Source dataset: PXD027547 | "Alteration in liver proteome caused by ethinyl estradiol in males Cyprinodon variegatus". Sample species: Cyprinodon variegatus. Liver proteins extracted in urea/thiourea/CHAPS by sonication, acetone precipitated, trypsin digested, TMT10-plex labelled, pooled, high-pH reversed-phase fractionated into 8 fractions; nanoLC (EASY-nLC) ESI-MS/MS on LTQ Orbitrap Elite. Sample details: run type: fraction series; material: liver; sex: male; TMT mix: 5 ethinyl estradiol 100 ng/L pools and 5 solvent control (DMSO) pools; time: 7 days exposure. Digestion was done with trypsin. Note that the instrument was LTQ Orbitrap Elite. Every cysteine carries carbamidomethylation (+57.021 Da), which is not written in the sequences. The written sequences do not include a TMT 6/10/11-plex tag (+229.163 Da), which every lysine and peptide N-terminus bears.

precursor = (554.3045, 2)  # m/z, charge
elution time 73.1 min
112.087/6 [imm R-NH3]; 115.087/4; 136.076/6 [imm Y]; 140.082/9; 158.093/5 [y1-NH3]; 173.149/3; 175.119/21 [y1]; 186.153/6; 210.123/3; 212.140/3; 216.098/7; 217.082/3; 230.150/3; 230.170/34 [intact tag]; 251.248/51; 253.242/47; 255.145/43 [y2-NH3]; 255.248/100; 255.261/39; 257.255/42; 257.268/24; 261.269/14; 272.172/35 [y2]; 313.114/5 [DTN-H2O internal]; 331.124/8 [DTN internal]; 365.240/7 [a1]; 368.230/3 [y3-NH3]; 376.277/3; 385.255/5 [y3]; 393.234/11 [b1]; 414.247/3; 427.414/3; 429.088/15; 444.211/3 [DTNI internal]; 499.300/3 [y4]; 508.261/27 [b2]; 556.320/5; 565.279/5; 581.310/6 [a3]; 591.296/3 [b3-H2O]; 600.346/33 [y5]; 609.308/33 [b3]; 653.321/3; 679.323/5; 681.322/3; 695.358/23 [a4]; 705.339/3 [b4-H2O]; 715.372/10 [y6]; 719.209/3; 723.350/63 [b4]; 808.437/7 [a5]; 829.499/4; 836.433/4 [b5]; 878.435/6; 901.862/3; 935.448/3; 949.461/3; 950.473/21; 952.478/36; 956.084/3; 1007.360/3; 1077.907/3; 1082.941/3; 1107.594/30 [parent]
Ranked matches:
* YDTNIPR	99%
Modified residues: only the fixed ones | Elemental formula: C46[13C]4H79N12[15N]O15 | Monoisotopic mass: 1106.5923 Da | Organism: Cyprinodon variegatus | Residues the ladder does not order: none